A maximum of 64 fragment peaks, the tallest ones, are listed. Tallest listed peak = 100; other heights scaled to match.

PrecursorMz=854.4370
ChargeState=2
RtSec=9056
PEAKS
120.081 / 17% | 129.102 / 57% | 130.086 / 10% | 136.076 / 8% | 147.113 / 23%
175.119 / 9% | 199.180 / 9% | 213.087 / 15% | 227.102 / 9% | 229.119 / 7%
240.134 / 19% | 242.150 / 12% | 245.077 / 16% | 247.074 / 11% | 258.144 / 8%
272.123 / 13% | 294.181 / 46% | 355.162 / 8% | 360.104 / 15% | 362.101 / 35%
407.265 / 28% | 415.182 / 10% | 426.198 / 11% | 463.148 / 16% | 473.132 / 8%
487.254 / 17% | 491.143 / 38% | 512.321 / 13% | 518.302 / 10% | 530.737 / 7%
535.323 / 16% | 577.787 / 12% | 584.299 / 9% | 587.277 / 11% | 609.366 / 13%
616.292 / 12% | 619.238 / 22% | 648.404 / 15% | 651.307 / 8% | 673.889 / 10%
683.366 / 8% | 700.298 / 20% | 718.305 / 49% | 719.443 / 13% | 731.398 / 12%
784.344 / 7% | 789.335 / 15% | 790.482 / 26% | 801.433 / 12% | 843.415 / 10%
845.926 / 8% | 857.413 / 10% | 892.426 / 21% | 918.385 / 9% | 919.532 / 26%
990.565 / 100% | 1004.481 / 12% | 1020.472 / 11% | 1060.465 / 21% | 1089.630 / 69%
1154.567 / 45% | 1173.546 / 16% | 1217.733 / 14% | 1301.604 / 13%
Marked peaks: 147.113 y1+, 294.181 y2+, 407.265 y3+, 535.323 y4+, 648.404 y5+, 719.443 y6+, 790.482 y7+, 919.532 y8+, 990.565 y9+, 1089.630 y10+, 1217.733 y11+, 609.366 y11++, 673.889 y12++, 731.398 y13++, 247.074 b2+, 362.101 b3+, 491.143 b4+, 619.238 b5+, 718.305 b6+, 789.335 b7+, 918.385 b8+, 1060.465 b10+, 530.737 b10++, 1173.546 b11+, 587.277 b11++, 1301.604 b12+, 651.307 b12++, 129.102 y1-H2O+, 130.086 y1-NH3+, 518.302 y4-NH3+, 473.132 b4-H2O+, 700.298 b6-H2O+, 463.148 a4+, 845.926 p-NH3++, 240.134 int(EK-H2O), 242.150 int(LQ), 245.077 int(DE), 258.144 int(EK), 272.123 int(AEA), 360.104 int(DDE), 120.081 imm(F)
Peptide: MDDEKVAEAALQIFK 99%
Modified residues: none; Calculated mass: 1706.8549 Da; Precursor mass error: +2.6 ppm; Bond coverage: 13 of 14; Protein: Sister chromatid cohesion protein PDS5 homolog B (PDS5B, Q9NTI5); Precursor neutral mass: 1706.859 Da; Stretches of unproven order: M1-D2

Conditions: Sampled organism(s): Homo sapiens. Recorded for this sample: strain: LoVo. Protein digestion was performed with trypsin. Fragmentation used: HCD.